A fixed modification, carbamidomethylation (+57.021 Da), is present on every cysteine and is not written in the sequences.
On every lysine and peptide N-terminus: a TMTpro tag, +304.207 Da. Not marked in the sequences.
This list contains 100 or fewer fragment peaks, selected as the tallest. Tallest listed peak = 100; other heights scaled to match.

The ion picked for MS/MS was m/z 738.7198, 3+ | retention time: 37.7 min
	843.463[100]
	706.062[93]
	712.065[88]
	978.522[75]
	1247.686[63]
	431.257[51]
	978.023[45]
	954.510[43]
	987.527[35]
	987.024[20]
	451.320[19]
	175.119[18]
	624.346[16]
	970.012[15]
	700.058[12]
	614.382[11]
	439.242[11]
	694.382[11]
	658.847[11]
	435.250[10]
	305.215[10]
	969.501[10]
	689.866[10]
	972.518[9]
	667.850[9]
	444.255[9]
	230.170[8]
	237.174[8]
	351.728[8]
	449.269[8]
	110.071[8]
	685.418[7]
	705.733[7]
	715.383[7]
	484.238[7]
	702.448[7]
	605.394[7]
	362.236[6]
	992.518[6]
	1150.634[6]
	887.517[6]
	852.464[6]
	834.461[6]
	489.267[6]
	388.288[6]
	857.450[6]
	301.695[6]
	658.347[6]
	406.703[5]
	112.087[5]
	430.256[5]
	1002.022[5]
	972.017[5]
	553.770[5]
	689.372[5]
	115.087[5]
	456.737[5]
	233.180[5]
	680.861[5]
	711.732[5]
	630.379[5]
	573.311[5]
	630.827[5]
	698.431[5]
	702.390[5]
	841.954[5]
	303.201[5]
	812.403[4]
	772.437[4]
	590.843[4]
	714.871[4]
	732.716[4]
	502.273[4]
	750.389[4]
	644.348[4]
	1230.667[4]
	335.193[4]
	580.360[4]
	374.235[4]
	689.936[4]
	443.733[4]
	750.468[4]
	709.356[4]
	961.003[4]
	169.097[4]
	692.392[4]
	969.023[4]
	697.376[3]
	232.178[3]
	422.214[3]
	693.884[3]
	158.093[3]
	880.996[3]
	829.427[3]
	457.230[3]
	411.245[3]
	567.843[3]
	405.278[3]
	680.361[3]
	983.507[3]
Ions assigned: y1 at 175.119, y5 at 502.273, y6 at 573.311, y7 at 644.348, y8 at 715.383, y11 at 954.510, y13 at 1150.634, y14 at 1247.686, y14^2 at 624.346, y18^2 at 843.463, b1 at 362.236, b6^2 at 484.238, b9^2 at 630.827, b11^2 at 714.871, b12^2 at 750.389, y1-NH3 at 158.093, y14-NH3 at 1230.667, y15-NH3^2 at 693.884, b2-H3PO4 at 431.257, b6-H3PO4^2 at 435.250, b14-H3PO4^2 at 772.437, parent-H3PO4^3 at 706.062, parent-H2O^3 at 732.716, int PA at 169.097, int PGQR at 439.242, immonium R-NH3 at 112.087, tag ion at 305.215
ID: GS[Phospho]PGQRPPVPAAAAAGAQAR
Probability: 0.99
Chemical formula: C85[13C]7H154N29[15N]2O30P
Calculated monoisotopic mass: 2213.1391 Da
Bond coverage: 11 of 19
Protein match: Ankyrin repeat domain-containing protein SOWAHB (SOWAHB, A6NEL2)
Organism: Homo sapiens
Observed mass: 2213.138 Da
Order not shown by the fragments: P3-R6, P8-V9, P10-A11, G16-A19

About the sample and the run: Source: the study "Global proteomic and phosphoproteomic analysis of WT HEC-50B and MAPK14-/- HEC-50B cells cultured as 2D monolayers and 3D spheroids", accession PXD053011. The sample was sourced from Homo sapiens. Sample details: strain: HEC-50B; material: cells; time: 12 days culture; extract: phosphopeptides (Fe-NTA enrichment); mixed conditions: wild type and MAPK14 knockout, 2D monolayer and 3D spheroid; fraction: 2. Digestion enzyme: trypsin. Acquisition details: instrument Orbitrap Exploris 480, fragmentation HCD.